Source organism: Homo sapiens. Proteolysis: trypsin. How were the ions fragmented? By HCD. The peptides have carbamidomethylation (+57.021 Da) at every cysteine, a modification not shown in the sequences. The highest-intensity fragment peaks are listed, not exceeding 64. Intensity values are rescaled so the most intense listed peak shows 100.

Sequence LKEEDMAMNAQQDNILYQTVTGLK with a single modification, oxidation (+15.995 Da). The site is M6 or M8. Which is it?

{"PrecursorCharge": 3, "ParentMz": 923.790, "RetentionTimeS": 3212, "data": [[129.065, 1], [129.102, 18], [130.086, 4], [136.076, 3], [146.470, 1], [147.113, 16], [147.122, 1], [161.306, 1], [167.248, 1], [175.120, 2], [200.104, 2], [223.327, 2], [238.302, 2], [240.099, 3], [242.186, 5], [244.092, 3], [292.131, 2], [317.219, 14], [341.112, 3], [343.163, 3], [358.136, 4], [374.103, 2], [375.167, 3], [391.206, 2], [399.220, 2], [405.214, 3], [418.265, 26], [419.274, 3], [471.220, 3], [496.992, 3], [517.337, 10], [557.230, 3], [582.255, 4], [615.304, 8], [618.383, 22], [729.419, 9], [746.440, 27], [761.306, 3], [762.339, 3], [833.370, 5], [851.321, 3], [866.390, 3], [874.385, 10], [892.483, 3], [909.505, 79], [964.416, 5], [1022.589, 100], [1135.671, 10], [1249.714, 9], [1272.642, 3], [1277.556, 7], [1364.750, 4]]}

The modified site is M6, giving LKEEDM[Oxidation]AMNAQQDNILYQTVTGLK. The observation of b6 at 762.339 and b7 at 833.370 is consistent with M6 and inconsistent with M8.

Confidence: firm
Ions assigned: y1 (147.11); y3 (317.22); y4 (418.27); y5 (517.34); y6 (618.38); y7 (746.44); y8 (909.51); y9 (1022.59); y10 (1135.67); y11 (1249.71); y12 (1364.75); b2 (242.19); b5 (615.30); b6 (762.34); b7 (833.37); b8 (964.42); b11 (1277.56); b15^2 (874.39); y1-H2O (129.10); y1-NH3 (130.09); y7-NH3 (729.42); y8-NH3 (892.48); int AQ (200.10); int QD (244.09); int YQ (292.13); int DNI (343.16); int QDN (358.14); int LYQ (405.21); int QDNI (471.22); imm. Y (136.08)